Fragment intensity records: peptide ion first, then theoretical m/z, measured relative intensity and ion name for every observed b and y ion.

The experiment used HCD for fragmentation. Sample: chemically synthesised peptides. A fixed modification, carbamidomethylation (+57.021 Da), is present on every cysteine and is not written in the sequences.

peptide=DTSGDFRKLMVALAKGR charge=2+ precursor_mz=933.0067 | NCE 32
```text
175.119 / 190 y(1)
217.082 / 30 b(2)
232.140 / 60 y(2)
360.235 / 40 y(3)
361.135 / 10 b(4)
431.272 / 60 y(4)
476.162 / 20 b(5)
543.844 / 20 y(10)²⁺
544.357 / 30 y(5)
615.394 / 70 y(6)
621.895 / 40 y(11)²⁺
661.332 / 20 b(12)²⁺
695.429 / 999 y(12)²⁺
714.462 / 50 y(7)
752.943 / 20 y(13)²⁺
779.332 / 40 b(7)
781.453 / 10 y(14)²⁺
817.440 / 20 b(15)²⁺
824.969 / 30 y(15)²⁺
845.503 / 120 y(8)
845.951 / 20 b(16)²⁺
875.493 / 519 y(16)²⁺
907.427 / 20 b(8)
```

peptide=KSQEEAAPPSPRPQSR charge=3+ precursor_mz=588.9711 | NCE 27
```text
511.281 / 333 y(9)²⁺
546.799 / 166 y(10)²⁺
582.318 / 333 y(11)²⁺
646.839 / 333 y(12)²⁺
711.360 / 333 y(13)²⁺
775.390 / 333 y(14)²⁺
818.906 / 999 y(15)²⁺
```

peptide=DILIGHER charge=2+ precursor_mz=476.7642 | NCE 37
```text
175.119 / 270 y(1)
229.118 / 549 b(2)
249.625 / 70 y(4)²⁺
304.162 / 80 y(2)
306.167 / 90 y(5)²⁺
342.202 / 100 b(3)
362.709 / 50 y(6)²⁺
441.220 / 90 y(3)
498.242 / 999 y(4)
611.326 / 719 y(5)
724.410 / 539 y(6)
```

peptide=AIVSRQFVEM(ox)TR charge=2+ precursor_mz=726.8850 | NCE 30
```text
175.119 / 611 y(1)
185.128 / 777 b(2)
276.167 / 111 y(2)
284.197 / 111 b(3)
423.202 / 333 y(3)
527.330 / 166 b(5)
552.245 / 166 y(4)
634.824 / 111 y(10)²⁺
651.313 / 111 y(5)
798.381 / 111 y(6)
802.457 / 111 b(7)
901.525 / 444 b(8)
926.440 / 278 y(7)
1030.568 / 999 b(9)
1177.603 / 166 b(10)
1278.651 / 111 b(11)
```

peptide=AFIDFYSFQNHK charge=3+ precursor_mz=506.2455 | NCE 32
```text
147.113 / 90 y(1)
219.113 / 679 b(2)
284.172 / 210 y(2)
332.197 / 20 b(3)
337.174 / 50 y(5)²⁺
380.690 / 130 y(6)²⁺
398.215 / 210 y(3)
447.224 / 30 b(4)
462.222 / 370 y(7)²⁺
526.273 / 170 y(4)
535.756 / 370 y(8)²⁺
593.270 / 440 y(9)²⁺
594.292 / 20 b(5)
649.812 / 210 y(10)²⁺
673.342 / 340 y(5)
723.346 / 20 y(11)²⁺
760.374 / 999 y(6)
923.437 / 509 y(7)
1070.505 / 210 y(8)
1185.532 / 220 y(9)
```

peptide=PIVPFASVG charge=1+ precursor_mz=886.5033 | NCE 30
```text
175.108 / 50 y(2)
211.144 / 579 b(2)
310.213 / 330 b(3)
333.177 / 70 y(4)
407.265 / 100 b(4)
577.298 / 999 y(6)
625.371 / 170 b(6)
676.366 / 160 y(7)
712.403 / 130 b(7)
```

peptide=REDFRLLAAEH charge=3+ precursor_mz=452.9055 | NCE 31
```text
156.077 / 999 y(1)
285.119 / 40 y(2)
286.151 / 20 b(2)
352.677 / 50 b(5)²⁺
356.156 / 30 y(3)
401.178 / 689 b(3)
427.194 / 50 y(4)
465.761 / 30 b(7)²⁺
478.769 / 649 y(8)²⁺
501.280 / 110 b(8)²⁺
536.283 / 30 y(9)²⁺
536.799 / 200 b(9)²⁺
540.278 / 30 y(5)
600.804 / 20 y(10)²⁺
601.320 / 749 b(10)²⁺
653.362 / 30 y(6)
```

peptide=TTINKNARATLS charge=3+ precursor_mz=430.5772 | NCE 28
```text
106.050 / 919 y(1)
203.103 / 959 b(2)
219.134 / 80 y(2)
316.187 / 30 b(3)
391.219 / 20 y(4)
430.230 / 90 b(4)
430.751 / 110 y(8)²⁺
450.257 / 40 b(8)²⁺
485.775 / 150 b(9)²⁺
487.773 / 230 y(9)²⁺
536.299 / 999 b(10)²⁺
544.315 / 519 y(10)²⁺
547.320 / 50 y(5)
558.325 / 10 b(5)
592.841 / 330 b(11)²⁺
594.838 / 250 y(11)²⁺
618.357 / 70 y(6)
672.367 / 20 b(6)
732.400 / 120 y(7)
860.495 / 50 y(8)
970.543 / 10 b(9)
974.538 / 40 y(9)
1071.591 / 30 b(10)
```

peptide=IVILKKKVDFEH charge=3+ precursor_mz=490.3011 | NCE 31
```text
156.077 / 829 y(1)
213.160 / 330 b(2)
285.119 / 40 y(2)
326.244 / 40 b(3)
387.693 / 20 y(6)²⁺
432.188 / 70 y(3)
451.740 / 30 y(7)²⁺
515.788 / 210 y(8)²⁺
547.215 / 70 y(4)
572.330 / 350 y(9)²⁺
628.872 / 999 y(10)²⁺
646.283 / 80 y(5)
678.406 / 370 y(11)²⁺
774.378 / 90 y(6)
902.473 / 110 y(7)
1030.568 / 50 y(8)
1143.652 / 10 y(9)
```

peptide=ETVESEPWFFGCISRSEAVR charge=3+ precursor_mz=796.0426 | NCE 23
```text
231.098 / 50 b(2)
330.166 / 30 b(3)
459.209 / 40 b(4)
546.241 / 20 b(5)
567.788 / 40 y(10)²⁺
641.322 / 70 y(11)²⁺
675.283 / 30 b(6)
714.856 / 60 y(12)²⁺
807.896 / 30 y(13)²⁺
856.422 / 999 y(14)²⁺
920.944 / 180 y(15)²⁺
964.460 / 420 y(16)²⁺
1028.981 / 270 y(17)²⁺
1078.515 / 110 y(18)²⁺
```